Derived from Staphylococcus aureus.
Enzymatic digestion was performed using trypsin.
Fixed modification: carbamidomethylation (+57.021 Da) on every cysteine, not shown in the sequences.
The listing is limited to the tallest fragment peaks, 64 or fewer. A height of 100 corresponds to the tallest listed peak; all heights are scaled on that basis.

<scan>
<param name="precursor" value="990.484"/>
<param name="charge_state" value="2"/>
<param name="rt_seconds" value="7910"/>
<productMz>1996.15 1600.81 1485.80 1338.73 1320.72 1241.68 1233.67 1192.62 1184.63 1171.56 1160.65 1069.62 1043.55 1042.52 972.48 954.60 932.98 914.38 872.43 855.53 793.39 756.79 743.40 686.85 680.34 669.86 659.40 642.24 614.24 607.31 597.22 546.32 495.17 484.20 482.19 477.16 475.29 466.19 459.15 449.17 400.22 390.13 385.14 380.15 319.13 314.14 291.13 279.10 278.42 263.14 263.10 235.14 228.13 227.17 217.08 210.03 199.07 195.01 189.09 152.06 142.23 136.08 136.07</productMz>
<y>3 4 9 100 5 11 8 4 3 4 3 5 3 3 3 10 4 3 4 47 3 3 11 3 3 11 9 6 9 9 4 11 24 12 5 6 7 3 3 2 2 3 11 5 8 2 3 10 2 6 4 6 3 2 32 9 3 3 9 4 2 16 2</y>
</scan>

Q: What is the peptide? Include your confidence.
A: SEYDFPGDDVPVIAGSALK
Estimated probability: 99%

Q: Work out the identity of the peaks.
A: 1338.73 is y14 | 855.53 is y9 | 217.08 is b2 | 495.17 is b4 | 136.08 is Imm-Y | 484.20 is internal PGDDV | 385.14 is internal PGDD | 546.32 is y6 | 669.86 is y14++ | 1241.68 is y13 | 743.40 is y15++ | 279.10 is internal YD | 954.60 is y10 | 614.24 is a5 | 189.09 is a2 | 1485.80 is y15 | 659.40 is y7 | 475.29 is y5 | 642.24 is b5 | 477.16 is b4-H2O | 1069.62 is y11 | 380.15 is b3 | 1320.72 is y14-H2O | 263.10 is internal DF | 1600.81 is y16 | 1184.63 is y12 | 199.07 is b2-H2O